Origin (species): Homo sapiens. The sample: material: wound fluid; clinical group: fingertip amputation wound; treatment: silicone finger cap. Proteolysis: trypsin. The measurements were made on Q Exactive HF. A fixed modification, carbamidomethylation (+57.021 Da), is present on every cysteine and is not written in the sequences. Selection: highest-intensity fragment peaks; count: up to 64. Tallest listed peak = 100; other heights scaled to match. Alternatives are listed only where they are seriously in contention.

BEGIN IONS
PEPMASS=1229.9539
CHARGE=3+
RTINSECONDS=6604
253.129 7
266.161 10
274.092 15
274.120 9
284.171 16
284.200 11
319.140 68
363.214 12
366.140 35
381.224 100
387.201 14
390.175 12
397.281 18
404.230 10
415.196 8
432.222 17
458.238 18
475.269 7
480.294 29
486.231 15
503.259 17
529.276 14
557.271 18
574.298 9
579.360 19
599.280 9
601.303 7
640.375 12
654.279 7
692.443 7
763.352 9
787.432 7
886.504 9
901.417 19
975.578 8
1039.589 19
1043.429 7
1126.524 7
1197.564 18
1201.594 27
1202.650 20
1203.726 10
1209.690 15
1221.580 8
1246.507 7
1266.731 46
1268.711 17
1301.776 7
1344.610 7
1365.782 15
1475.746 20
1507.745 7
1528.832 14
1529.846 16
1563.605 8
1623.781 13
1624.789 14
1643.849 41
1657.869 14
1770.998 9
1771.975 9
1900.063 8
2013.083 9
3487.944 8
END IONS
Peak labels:
mz,ion
284.171,y2
381.224,y3
480.294,y4
579.360,y5
692.443,y6
1039.589,y9
1209.690,y11
1266.731,y12
1365.782,y13
1528.832,y14
1657.869,y15
1770.998,y16
319.140,b3
432.222,b4
503.259,b5
574.298,b6
266.161,y2-H2O
363.214,y3-H2O
415.196,b4-NH3
486.231,b5-NH3
557.271,b6-NH3
1043.429,b10-NH3
404.230,a4
1529.846,y14 13C
Rank 1: GNFLAANDQELDCDILQLEYVGGISM[Oxidation]LIVVPHK (confident, 99%)
Molecular formula: C163H259N41O52S2
Explained intensity: 50%
Backbone bonds with an ion: 16 of 32
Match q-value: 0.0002
Source protein: Heparin cofactor 2 (SERPIND1, P05546)
Location: 330-362
Organism: Homo sapiens